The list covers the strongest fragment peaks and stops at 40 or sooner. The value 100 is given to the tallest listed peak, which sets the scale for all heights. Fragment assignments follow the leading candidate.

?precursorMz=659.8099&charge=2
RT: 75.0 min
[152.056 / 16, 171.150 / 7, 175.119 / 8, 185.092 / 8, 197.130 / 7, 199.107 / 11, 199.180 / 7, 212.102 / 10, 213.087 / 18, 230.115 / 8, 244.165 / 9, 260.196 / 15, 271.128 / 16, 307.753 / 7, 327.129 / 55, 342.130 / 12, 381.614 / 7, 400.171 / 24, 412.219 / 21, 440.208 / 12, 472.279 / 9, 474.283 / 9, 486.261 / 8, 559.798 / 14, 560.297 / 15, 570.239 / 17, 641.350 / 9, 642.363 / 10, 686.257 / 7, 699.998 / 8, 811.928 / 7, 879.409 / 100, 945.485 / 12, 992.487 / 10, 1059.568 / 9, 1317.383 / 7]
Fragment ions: {"a2": 185.092, "b2": 213.087, "b3": 327.129, "internal-PED": 342.130, "a4": 412.219, "b4": 440.208, "internal-PEDEV": 570.239, "y7": 879.409, "y8": 992.487}
Candidates:
* DPNIPEDEVYK, 0.90
Chemical formula: C58H87N13O22 | Precursor mass error: -2.7 ppm | Explained intensity: 48% | Protein match: NADH dehydrogenase I chain L (nuoL2, O67027) | Position in protein: 341-351 | Taxon: Aquifex aeolicus | Observed mass: 1317.605 Da

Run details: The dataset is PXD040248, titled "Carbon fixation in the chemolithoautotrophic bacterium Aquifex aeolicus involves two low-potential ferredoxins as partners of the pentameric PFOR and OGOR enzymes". The sample was taken from Aquifex aeolicus. Recorded for this sample: strain: VF5; material: cells; medium: SME mineral medium with thiosulfate under H2/CO2; time: late exponential phase; extract: total protein extract (5% SDS), S-Trap digestion. Digestion enzyme: trypsin. For these measurements the instrument was Q Exactive and fragmentation was done by HCD.